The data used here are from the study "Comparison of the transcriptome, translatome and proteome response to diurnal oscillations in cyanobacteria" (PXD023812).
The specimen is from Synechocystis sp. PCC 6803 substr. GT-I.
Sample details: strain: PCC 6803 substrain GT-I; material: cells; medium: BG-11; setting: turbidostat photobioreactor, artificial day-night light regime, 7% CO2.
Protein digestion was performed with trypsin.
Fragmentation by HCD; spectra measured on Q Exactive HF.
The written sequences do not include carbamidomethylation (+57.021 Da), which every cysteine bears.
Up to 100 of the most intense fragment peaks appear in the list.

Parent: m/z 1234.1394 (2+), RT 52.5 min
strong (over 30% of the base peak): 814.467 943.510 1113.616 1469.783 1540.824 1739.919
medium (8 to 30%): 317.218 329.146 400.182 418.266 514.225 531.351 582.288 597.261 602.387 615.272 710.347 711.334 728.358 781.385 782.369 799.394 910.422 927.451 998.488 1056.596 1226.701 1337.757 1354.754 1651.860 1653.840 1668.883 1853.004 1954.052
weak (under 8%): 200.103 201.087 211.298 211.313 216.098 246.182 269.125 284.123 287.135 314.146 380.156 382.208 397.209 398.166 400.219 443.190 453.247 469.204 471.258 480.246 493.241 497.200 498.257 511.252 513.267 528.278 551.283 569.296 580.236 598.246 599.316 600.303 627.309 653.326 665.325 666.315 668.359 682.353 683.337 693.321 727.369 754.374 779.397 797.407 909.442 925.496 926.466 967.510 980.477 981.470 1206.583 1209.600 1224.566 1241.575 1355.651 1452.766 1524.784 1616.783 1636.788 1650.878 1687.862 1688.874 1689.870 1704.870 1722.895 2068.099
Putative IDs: {"AEQANTLAQADQLGLEPDALTAVK": "99%"}
Molecular formula: C105H175N29O39; Calculated mass: 2466.2602 Da; Mass error: +1.6 ppm; Explained intensity: 81%; Bond coverage: 20 of 23; Species: Synechocystis sp.
Matched peaks: 200.10 [int QA] | 201.09 [b2] | 216.10 [int NT] | 246.18 [y2] | 269.13 [int ANT-H2O] | 284.12 [int PDA] | 287.14 [int ANT] | 314.15 [int QAN] | 317.22 [y3] | 329.15 [b3] | 397.21 [int GLEP] | 400.18 [b4] | 400.22 [int ANTL] | 418.27 [y4] | 443.19 [int EQAN] | 497.20 [b5-NH3] | 498.26 [int PDALT] | 514.23 [b5] | 531.35 [y5] | 569.30 [int PDALTA] | 597.26 [b6-H2O] | 598.25 [b6-NH3] | 602.39 [y6] | 615.27 [b6] | 710.35 [b7-H2O] | 711.33 [b7-NH3] | 728.36 [b7] | 781.39 [b8-H2O] | 782.37 [b8-NH3] | 799.39 [b8] | 814.47 [y8] | 909.44 [b9-H2O] | 910.42 [b9-NH3] | 925.50 [y9-H2O] | 927.45 [b9] | 943.51 [y9] | 980.48 [b10-H2O] | 981.47 [b10-NH3] | 998.49 [b10] | 1056.60 [y10] | 1113.62 [y11] | 1226.70 [y12] | 1241.58 [b12] | 1354.75 [y13] | 1452.77 [y14-NH3] | 1469.78 [y14] | 1540.82 [y15] | 1636.79 [b16-NH3] | 1650.88 [y16-H2O] | 1651.86 [y16-NH3] | 1668.88 [y16] | 1722.90 [y17-NH3] | 1739.92 [y17] | 1853.00 [y18] | 1954.05 [y19] | 2068.10 [y20]